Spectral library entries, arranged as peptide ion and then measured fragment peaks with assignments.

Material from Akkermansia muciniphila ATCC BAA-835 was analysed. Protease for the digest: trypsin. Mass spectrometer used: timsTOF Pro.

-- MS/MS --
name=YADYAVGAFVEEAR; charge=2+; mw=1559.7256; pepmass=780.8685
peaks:
* 235.104 0.05 = b2
* 235.113 0.07
* 251.105 0.08
* 297.124 0.06
* 350.125 0.13
* 350.136 0.38 = b3
* 421.173 0.12
* 426.162 0.10
* 449.201 0.05 = DYAV internal
* 485.200 0.12 = a4
* 504.238 0.22 = y4
* 513.199 0.19 = b4
* 520.238 0.20
* 539.213 0.12
* 556.222 0.05
* 556.239 0.16 = a5
* 584.233 0.37 = b5
* 603.307 0.16 = y5
* 612.261 0.07
* 613.246 0.09
* 655.308 0.07 = y12-17(2+)
* 683.297 0.35 = b6
* 704.303 0.05
* 750.372 0.32 = y6
* 770.894 0.06
* 782.862 0.07
* 811.359 0.08 = b8
* 816.439 0.22
* 821.408 0.24 = y7
* 878.431 1.00 = y8
* 930.526 0.10
* 977.499 0.39 = y9
* 1048.525 0.08 = y10
* 1049.539 0.12
* 1540.778 0.18
* 1542.723 0.08
* 1558.787 0.35
* 1559.726 0.48
* 1560.670 0.14
* 1560.830 0.13
Chance of being right: 99%